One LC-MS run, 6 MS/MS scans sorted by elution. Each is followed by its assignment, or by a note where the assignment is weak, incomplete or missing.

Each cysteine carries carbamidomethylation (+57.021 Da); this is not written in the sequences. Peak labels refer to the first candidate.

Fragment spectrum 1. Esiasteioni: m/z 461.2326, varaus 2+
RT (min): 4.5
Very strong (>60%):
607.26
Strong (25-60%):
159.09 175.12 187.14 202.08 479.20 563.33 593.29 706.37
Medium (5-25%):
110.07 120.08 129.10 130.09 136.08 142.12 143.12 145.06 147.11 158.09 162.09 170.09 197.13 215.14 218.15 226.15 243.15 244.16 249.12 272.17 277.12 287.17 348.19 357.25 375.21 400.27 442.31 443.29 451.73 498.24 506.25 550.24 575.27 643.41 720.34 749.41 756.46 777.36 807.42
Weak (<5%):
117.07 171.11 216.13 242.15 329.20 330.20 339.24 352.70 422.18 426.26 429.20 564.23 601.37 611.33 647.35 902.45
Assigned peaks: 175.12 [y1] | 272.17 [y2] | 400.27 [y3] | 563.33 [y4] | 749.41 [y5] | 375.21 [y5++] | 158.09 [y1-NH3] | 145.06 [a2] | 136.08 [Y immonium] | 159.09 [W immonium]
Rank 1: GDWYKPR, 85%; else other, 15%

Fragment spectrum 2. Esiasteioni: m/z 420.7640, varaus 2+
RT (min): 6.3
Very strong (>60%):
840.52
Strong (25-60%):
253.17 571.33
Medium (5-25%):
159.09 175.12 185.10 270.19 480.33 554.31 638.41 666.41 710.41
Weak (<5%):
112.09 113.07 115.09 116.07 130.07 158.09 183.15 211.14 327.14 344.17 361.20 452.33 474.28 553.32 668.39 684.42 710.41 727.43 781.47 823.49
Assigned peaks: -
Rank 1: no reliable match

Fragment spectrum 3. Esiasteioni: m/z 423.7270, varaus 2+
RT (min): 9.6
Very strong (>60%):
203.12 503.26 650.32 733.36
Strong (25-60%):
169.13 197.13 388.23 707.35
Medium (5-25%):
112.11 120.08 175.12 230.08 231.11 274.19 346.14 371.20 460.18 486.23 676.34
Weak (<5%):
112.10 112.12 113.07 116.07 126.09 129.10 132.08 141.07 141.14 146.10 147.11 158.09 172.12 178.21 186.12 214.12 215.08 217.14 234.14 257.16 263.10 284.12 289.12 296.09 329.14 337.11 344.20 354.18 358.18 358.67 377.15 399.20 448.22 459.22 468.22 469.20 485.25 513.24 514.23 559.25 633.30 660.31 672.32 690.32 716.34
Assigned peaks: -
Rank 1: unassigned

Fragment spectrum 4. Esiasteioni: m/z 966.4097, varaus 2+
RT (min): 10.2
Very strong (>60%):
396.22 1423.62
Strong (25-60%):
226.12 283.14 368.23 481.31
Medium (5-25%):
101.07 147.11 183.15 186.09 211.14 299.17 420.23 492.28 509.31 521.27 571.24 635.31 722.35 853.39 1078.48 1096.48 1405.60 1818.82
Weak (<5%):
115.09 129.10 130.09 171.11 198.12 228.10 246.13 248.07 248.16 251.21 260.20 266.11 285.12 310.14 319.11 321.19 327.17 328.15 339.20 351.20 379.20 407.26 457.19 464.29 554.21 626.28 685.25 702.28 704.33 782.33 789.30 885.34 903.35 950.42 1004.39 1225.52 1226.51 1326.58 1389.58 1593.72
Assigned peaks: -
Rank 1: no confident match

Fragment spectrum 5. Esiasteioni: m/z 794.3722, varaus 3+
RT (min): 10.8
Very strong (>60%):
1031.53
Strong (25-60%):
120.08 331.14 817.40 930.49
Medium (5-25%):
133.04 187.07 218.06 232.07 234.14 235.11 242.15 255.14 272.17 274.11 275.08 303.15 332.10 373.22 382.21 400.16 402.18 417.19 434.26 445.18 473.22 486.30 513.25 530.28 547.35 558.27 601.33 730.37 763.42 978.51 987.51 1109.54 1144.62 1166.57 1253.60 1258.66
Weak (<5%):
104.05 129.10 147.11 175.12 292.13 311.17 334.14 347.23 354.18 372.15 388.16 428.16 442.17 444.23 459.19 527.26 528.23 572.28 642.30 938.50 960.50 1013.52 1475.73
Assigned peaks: -
Rank 1: no peptide assigned

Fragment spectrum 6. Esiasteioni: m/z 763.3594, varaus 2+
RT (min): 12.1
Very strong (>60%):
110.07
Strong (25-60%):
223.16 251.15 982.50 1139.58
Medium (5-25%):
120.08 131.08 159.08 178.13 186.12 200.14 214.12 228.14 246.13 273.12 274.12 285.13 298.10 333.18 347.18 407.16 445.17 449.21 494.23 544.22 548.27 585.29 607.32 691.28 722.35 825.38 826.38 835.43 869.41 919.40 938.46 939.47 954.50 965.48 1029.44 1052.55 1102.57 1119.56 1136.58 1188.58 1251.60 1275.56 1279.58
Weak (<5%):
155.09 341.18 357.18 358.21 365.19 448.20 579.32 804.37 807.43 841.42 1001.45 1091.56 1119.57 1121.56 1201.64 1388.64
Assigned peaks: -
Rank 1: no peptide assigned

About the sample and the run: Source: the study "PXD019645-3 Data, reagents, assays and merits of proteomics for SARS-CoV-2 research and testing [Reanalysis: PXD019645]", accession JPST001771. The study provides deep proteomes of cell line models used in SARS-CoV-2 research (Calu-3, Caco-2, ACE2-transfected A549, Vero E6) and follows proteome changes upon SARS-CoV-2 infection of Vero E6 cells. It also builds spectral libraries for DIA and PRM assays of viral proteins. Conditions of this sample: material: cells. Digestion: trypsin. Acquisition was done on Orbitrap Fusion Lumos.